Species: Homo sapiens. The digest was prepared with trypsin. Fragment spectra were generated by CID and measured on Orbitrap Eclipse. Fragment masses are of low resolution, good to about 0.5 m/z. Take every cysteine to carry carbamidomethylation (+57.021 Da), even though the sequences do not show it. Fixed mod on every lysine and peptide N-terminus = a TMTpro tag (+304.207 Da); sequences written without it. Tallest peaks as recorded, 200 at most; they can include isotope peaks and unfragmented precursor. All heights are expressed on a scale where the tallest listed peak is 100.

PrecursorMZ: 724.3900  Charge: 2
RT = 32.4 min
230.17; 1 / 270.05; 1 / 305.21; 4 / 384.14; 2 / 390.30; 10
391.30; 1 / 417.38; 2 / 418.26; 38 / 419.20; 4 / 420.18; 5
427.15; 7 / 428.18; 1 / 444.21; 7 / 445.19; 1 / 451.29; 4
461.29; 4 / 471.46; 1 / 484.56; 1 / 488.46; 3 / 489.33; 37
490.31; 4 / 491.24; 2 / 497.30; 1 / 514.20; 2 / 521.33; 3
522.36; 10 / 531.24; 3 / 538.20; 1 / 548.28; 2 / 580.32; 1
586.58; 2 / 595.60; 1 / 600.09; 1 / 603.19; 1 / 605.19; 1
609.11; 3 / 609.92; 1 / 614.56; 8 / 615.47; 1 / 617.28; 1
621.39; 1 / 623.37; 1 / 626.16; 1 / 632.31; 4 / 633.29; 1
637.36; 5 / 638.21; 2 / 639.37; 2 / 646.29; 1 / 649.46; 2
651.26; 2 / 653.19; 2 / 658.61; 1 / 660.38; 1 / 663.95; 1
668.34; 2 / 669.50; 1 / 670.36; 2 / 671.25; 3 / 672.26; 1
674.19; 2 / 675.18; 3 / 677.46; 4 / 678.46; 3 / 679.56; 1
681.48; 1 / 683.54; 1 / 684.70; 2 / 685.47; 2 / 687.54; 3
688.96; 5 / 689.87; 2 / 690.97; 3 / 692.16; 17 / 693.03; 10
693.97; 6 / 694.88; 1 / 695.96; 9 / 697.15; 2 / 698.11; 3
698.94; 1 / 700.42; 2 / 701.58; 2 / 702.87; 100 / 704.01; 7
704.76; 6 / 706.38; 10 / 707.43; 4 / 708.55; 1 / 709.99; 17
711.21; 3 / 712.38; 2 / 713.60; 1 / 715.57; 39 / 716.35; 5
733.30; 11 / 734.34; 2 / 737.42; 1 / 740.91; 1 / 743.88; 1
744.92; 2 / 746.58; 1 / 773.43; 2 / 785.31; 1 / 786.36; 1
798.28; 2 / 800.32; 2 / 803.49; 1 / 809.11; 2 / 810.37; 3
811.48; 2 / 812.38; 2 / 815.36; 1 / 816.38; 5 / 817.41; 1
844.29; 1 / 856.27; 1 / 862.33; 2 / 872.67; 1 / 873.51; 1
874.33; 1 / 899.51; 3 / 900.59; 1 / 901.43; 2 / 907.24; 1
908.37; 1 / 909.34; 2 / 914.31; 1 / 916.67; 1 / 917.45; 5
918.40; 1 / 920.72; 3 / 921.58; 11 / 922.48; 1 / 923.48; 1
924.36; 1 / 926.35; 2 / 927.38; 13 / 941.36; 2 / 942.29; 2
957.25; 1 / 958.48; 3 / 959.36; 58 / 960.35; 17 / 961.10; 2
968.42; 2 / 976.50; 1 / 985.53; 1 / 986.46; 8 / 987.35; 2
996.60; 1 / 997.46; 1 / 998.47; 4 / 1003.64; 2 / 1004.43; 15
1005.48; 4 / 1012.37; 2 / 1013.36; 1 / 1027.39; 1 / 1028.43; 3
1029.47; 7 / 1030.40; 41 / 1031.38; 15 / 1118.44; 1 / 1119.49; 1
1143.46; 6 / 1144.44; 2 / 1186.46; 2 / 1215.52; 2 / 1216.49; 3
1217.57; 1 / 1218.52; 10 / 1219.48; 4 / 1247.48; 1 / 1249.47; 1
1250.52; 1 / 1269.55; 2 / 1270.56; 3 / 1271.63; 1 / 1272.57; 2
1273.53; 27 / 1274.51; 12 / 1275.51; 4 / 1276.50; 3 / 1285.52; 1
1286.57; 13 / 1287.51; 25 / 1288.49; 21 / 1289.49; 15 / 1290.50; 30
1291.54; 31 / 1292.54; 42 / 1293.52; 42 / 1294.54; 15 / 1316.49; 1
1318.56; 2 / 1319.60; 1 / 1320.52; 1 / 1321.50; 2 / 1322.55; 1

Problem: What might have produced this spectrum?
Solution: LAPETTSPGDR
Est. probability: 99%

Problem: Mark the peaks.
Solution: 390.30 = a1; 418.26 = b1; 419.20 = b1 iso1; 427.15 = y4-NH3; 428.18 = y4-NH3 iso1; 444.21 = y4; 445.19 = y4 iso1; 461.29 = a2; 489.33 = b2; 490.31 = b2 iso1; 531.24 = y5; 632.31 = y6; 633.29 = y6 iso1; 715.57 = parent-H2O++; 733.30 = y7; 734.34 = y7 iso1; 816.38 = b5; 817.41 = b5 iso1; 862.33 = y8; 899.51 = b6-H2O; 900.59 = b6-H2O iso1; 917.45 = b6; 918.40 = b6 iso1; 959.36 = y9; 960.35 = y9 iso1; 986.46 = b7-H2O; 987.35 = b7-H2O iso1; 1004.43 = b7; 1005.48 = b7 iso1; 1012.37 = y10-H2O; 1013.36 = y10-H2O iso1; 1030.40 = y10; 1031.38 = y10 iso1; 1273.53 = b10; 1274.51 = b10 iso1

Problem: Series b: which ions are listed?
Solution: b1, b2, b5, b6, b7 and b10.